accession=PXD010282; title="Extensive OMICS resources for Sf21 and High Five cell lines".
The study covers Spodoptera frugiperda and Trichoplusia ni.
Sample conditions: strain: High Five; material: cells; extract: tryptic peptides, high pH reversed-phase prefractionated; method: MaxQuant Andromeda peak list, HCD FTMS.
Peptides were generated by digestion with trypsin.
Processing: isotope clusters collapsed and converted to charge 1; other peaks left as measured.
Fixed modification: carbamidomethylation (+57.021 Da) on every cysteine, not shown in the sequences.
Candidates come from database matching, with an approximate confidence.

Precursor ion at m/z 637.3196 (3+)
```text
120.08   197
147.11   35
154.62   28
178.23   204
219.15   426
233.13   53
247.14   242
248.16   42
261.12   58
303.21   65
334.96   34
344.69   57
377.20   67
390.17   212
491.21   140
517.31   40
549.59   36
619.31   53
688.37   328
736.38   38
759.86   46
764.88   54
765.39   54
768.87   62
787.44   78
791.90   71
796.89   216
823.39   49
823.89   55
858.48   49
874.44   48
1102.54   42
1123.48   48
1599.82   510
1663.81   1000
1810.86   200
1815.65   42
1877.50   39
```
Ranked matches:
* VFAGTM(ox)GKEDAVGNVDRK (99%)
Calculated monoisotopic mass: 1908.9364 Da
Precursor error: +0.3 ppm
Bonds covered: 10 of 17
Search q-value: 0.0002
Peak assignments:
```text
120.08   197 <immonium F>
147.11   35 <y(1)>
154.62   28 <unknown>
178.23   204 <unknown>
219.15   426 <a(2)>
233.13   53 <unknown>
247.14   242 <b(2)>
248.16   42 <unknown>
261.12   58 <unknown>
303.21   65 <y(2)>
334.96   34 <unknown>
344.69   57 <y(6)²⁺>
377.20   67 <unknown>
390.17   212 <unknown>
491.21   140 <unknown>
517.31   40 <y(4)>
549.59   36 <unknown>
619.31   53 <unknown>
688.37   328 <y(6)>
736.38   38 <unknown>
759.86   46 <y(14)-NH3²⁺>
764.88   54 <unknown>
765.39   54 <unknown>
768.87   62 <unknown>
787.44   78 <y(7)>
791.90   71 <unknown>
796.89   216 <y(15)²⁺>
823.39   49 <y(16)-H2O²⁺>
823.89   55 <y(16)-NH3²⁺>
858.48   49 <y(8)>
874.44   48 <unknown>
1102.54   42 <y(10)>
1123.48   48 <unknown>
1599.82   510 <unknown>
1663.81   1000 <y(16)>
1810.86   200 <y(17)>
1815.65   42 <unknown>
1877.50   39 <unknown>
```